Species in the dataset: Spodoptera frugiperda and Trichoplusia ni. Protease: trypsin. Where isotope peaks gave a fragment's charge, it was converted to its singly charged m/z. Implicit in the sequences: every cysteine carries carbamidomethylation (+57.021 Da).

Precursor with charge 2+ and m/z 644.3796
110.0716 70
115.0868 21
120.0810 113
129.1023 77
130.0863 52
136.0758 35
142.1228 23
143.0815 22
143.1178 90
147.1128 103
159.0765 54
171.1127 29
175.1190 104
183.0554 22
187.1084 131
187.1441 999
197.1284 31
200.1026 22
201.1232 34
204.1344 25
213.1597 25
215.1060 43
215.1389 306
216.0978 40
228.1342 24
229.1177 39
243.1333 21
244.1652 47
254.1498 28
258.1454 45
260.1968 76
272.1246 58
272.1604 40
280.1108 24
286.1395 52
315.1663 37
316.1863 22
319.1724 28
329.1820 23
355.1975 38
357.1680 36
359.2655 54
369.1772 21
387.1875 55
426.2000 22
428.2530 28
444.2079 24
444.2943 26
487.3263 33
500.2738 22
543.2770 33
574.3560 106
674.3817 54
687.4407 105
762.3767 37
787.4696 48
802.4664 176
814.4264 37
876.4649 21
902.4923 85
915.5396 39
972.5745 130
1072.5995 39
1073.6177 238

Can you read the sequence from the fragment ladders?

The precursor m/z of 644.3796 at charge 2+ translates to a neutral mass of 1286.745 Da.

The y ladder begins at 19.018 (water plus a proton) and is read from the C-terminus:
y1 147.1128: +128.0950 = K
y2 260.1968: +113.0840 = L/I
y3 359.2655: +99.0687 = V
y4 487.3263: +128.0608 = Q
y5 574.3560: +87.0297 = S
y6 687.4407: +113.0847 = L/I
y7 802.4664: +115.0257 = D
y9 972.5745: +170.1081 = a gap, perhaps A + V, or G + L/I
y10 1073.6177: +101.0432 = T
From the last y ion to the intact peptide (MH+): 214.13 = a gap, perhaps L/I + T

b-ion series, N-terminus onward, starting at 1.007 (a proton):
b2 215.1389: +214.1316 = a gap, perhaps L/I + T
b3 316.1863: +101.0474 = T

These singly charged ions give only part of the sequence: [214.1316 Da]T[170.1081 Da]DLSQVLK. Read L as L or I.

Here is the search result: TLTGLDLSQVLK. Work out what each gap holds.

Gap 214.1316 -> TL (214.132)
Gap 170.1081 -> GL (170.106)
Calculated mass 1286.745 Da; observed 1286.745 Da.

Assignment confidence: near certain
Marked peaks: 129.1023 = y1-H2O | 130.0863 = y1-NH3 | 143.1178 = internal GL-CO | 147.1128 = y1 | 159.0765 = internal TG | 171.1127 = internal GL | 187.1441 = a2 | 197.1284 = b2-H2O | 201.1232 = internal LS | 213.1597 = internal VL | 215.1389 = b2 | 216.0978 = internal SQ | 228.1342 = internal QV | 229.1177 = internal LD | 254.1498 = internal LTG-H2O | 260.1968 = y2 | 272.1604 = internal LTG | 286.1395 = internal GLD | 315.1663 = internal SQV | 316.1863 = b3 | 329.1820 = internal LSQ | 355.1975 = b4-H2O | 359.2655 = y3 | 387.1875 = internal TGLD | 428.2530 = internal LSQV | 444.2079 = internal DLSQ | 487.3263 = y4 | 574.3560 = y5 | 687.4407 = y6 | 802.4664 = y7 | 972.5745 = y9 | 1073.6177 = y10